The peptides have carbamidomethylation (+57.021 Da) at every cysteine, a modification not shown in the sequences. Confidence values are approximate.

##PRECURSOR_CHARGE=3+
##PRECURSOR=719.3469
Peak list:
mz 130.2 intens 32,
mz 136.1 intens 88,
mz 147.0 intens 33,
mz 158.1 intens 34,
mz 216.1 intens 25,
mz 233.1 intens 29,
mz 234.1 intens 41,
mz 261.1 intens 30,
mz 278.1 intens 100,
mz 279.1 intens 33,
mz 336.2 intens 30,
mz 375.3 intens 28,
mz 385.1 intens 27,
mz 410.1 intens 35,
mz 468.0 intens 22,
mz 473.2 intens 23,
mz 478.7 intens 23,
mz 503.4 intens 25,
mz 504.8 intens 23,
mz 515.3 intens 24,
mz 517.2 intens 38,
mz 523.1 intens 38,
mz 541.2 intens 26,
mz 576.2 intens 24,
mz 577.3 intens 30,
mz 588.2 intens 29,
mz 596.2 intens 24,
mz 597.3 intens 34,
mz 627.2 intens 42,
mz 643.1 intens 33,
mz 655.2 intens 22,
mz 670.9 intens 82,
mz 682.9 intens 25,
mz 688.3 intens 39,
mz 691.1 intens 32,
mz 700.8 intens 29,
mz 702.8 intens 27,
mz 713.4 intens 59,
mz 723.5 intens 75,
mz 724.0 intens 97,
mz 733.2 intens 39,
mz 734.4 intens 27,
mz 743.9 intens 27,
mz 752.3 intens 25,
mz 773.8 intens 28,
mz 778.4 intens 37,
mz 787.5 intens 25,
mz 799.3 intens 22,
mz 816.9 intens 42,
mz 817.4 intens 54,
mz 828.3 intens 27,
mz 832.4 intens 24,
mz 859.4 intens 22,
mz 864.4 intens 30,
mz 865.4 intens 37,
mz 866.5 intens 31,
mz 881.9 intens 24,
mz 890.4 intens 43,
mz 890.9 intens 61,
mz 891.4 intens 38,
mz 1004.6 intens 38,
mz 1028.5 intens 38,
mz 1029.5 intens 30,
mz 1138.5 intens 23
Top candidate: YNVFEQEEIRDNKQESK
Chance of being right: 0.99
PTMs: none
Error: +0.3 ppm
Cleavages seen: 10 of 16
Source protein: Precorrin-3 methyltransferase (Tery_4366, Q10WL6)
Measured neutral mass: 2155.019 Da
Residues whose order the peaks leave open: Y1-N2, E7-I9, N12-E15
Explained peaks:
* 147.0 = y1
* 234.1 = y2
* 733.2 = y6
* 1004.6 = y8
* 688.3 = y11^2+
* 752.3 = y12^2+
* 816.9 = y13^2+
* 890.9 = y14^2+
* 627.2 = y15^3+
* 278.1 = b2
* 655.2 = b10^2+
* 670.9 = b16^3+
* 216.1 = y2-18
* 473.2 = y4-18
* 713.4 = precursor-18^3+
* 136.1 = Y immonium

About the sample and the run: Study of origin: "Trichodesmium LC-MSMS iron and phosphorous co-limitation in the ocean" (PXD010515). The material is from Trichodesmium erythraeum IMS101. Trichodesmium erythraeum IMS101 was grown under replete, iron-limited, phosphorus-limited and Fe/P co-limited conditions. Cell lines had been selected under 380 or 750 ppm CO2 for about 7 years. The study compares label-free proteomes across nutrient and CO2 treatments with three biological replicates each. The sample: strain: IMS101. Digestion protease: trypsin. The instrument in this experiment was Orbitrap Fusion. The fragment scans are low resolution (about ±0.5 m/z).